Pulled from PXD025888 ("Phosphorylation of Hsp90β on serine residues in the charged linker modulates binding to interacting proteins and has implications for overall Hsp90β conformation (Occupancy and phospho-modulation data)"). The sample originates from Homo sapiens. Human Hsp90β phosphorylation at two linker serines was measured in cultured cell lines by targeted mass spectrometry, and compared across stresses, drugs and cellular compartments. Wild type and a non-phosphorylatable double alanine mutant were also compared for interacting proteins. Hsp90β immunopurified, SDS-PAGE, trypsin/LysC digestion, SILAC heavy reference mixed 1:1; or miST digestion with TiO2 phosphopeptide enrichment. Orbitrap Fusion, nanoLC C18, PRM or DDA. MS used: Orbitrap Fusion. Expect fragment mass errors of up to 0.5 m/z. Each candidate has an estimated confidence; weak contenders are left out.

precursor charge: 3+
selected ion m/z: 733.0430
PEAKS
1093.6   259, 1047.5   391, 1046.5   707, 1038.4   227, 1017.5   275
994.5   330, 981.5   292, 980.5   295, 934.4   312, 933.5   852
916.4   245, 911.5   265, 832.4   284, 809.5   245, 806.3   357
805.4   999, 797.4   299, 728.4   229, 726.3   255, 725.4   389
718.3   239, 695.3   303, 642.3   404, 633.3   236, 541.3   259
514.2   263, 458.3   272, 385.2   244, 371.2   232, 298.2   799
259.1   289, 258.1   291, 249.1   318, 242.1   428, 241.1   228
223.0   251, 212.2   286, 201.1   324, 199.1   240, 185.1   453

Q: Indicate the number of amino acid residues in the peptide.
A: It has 17 residues.

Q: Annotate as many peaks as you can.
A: 185.1 -> y1, 298.2 -> y2, 385.2 -> y3, 514.2 -> y4, 258.1 -> y4(2+), 642.3 -> y5, 805.4 -> y6, 933.5 -> y7, 1046.5 -> y8, 242.1 -> b2, 728.4 -> b6, 1038.4 -> b8, 633.3 -> b10(2+), 916.4 -> y7-NH3, 806.3 -> y6 13C, 934.4 -> y7 13C, 1047.5 -> y8 13C

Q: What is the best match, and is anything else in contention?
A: LQQTQEYFIIQYQESLR[+10.0083]
Estimated confidence: firm

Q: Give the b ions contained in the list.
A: b2, b6, b8 and b10.

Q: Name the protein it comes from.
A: Signal transducer and activator of transcription 5A (STAT5A, P42229), residues 165 to 181; it is shared, with other genes numbering 1.